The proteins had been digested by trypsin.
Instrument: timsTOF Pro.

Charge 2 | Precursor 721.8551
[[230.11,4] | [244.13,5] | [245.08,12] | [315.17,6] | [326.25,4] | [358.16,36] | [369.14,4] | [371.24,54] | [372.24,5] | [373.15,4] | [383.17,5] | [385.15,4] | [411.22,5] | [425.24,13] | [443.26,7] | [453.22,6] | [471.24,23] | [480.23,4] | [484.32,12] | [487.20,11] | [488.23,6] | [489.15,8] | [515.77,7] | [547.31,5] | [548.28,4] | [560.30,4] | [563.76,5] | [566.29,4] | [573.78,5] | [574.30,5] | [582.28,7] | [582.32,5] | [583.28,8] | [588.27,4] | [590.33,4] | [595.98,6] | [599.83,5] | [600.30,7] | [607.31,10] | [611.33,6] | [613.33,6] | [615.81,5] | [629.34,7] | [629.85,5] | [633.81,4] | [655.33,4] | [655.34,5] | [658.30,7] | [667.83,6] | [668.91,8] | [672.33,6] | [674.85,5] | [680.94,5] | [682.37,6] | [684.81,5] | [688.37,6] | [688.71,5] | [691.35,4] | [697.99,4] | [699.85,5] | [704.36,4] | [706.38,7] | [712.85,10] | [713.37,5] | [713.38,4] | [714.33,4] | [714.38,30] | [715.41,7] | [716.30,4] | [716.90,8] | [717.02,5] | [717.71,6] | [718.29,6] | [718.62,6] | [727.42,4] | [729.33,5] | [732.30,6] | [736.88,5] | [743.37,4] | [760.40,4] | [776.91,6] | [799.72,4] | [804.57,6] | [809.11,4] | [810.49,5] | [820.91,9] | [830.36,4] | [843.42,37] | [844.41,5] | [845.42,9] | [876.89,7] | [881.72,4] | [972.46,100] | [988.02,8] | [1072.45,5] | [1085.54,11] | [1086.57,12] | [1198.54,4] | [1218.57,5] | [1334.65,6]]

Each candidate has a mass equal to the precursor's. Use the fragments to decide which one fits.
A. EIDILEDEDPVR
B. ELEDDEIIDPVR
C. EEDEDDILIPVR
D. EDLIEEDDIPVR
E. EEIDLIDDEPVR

The answer is D, EDLIEEDDIPVR.

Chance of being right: 0.99
Matched peaks: 972.46 y8, 371.24 y3, 843.42 y7, 358.16 b3, 714.38 y6, 471.24 b4, 425.24 int(DIPV), 245.08 b2, 484.32 y4, 487.20 int(IEED), 1085.54 y9, 712.85 precursor-H2O++, 600.30 b5, 582.28 b5-H2O, 599.83 y10++, 582.32 y5-NH3, 729.33 b6, 1072.45 b9